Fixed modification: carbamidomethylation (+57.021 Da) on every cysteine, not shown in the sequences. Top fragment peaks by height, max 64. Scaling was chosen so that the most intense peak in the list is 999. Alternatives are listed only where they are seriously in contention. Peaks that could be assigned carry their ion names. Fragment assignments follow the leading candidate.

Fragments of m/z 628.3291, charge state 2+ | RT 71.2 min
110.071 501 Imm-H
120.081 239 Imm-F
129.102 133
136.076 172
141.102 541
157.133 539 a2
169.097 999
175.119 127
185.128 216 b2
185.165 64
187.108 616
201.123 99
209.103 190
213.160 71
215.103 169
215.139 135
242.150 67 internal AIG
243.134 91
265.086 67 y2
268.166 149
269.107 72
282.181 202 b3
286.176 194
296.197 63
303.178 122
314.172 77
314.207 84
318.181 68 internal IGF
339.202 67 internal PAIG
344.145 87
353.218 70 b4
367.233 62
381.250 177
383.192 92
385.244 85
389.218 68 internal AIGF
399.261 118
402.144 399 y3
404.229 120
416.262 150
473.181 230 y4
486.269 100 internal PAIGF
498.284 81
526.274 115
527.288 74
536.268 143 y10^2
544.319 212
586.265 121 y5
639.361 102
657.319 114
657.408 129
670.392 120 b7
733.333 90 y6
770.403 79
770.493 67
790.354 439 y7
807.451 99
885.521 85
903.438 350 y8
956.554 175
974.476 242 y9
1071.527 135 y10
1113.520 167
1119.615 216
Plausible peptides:
#1 AIPAIGFIAHMD (confident)
Modifications: none
Formula: C58H90N14O15S
Theoretical neutral mass: 1254.6431 Da
Mass error: +0.5 ppm
Bonds covered: 9 of 11
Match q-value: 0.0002
Cleavage: one end was not made by the enzyme
Residues whose order the peaks leave open: A1-I2, M11-D12

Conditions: The digest was prepared with trypsin. Recorded with HCD fragmentation (instrument: Orbitrap Exploris 480).